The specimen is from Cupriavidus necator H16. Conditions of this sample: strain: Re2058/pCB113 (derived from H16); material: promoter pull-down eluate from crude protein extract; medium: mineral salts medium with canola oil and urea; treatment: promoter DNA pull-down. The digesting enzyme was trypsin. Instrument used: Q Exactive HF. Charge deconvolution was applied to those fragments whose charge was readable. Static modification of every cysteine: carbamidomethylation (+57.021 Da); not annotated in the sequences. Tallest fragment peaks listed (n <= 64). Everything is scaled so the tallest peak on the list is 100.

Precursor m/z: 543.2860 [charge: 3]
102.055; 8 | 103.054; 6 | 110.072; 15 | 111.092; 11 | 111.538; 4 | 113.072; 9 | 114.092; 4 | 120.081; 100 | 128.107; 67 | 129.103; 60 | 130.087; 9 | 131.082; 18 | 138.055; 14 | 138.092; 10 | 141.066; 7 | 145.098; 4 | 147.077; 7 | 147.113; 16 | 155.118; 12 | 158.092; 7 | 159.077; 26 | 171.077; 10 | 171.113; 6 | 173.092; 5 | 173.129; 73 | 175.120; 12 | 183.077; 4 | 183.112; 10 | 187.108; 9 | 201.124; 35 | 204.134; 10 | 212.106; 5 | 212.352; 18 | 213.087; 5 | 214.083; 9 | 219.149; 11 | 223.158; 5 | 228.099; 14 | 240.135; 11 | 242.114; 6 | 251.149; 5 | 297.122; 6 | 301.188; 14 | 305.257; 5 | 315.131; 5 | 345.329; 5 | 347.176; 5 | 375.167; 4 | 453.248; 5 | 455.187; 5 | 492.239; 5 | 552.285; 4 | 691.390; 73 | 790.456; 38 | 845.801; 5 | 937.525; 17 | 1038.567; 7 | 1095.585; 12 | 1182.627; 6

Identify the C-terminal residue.
That is lysine (K).

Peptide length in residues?
Its length is 16 residues.

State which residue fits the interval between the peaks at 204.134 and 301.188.
The separation is 97.054, consistent with proline (P) at residue mass 97.053.

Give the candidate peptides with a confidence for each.
VTGTSSGTFVFSRPGK
Conf.: high, 99%

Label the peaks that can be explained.
120.081 → F immonium
129.103 → y(1)-H2O+
130.087 → y(1)-NH3+
131.082 → int(TG-CO)
141.066 → int(TG-H2O)
147.113 → y(1)+
159.077 → int(TG)
173.129 → a(2)+
183.112 → b(2)-H2O+
187.108 → y(2)-NH3+
201.124 → b(2)+
204.134 → y(2)+
240.135 → b(3)-H2O+
301.188 → y(3)+
691.390 → y(6)+
790.456 → y(7)+
937.525 → y(8)+
1038.567 → y(9)+
1095.585 → y(10)+
1182.627 → y(11)+

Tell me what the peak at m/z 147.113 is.
The ion y(1)+ gives the peak at m/z 147.113; it corresponds to the last residue (K), charge 1+.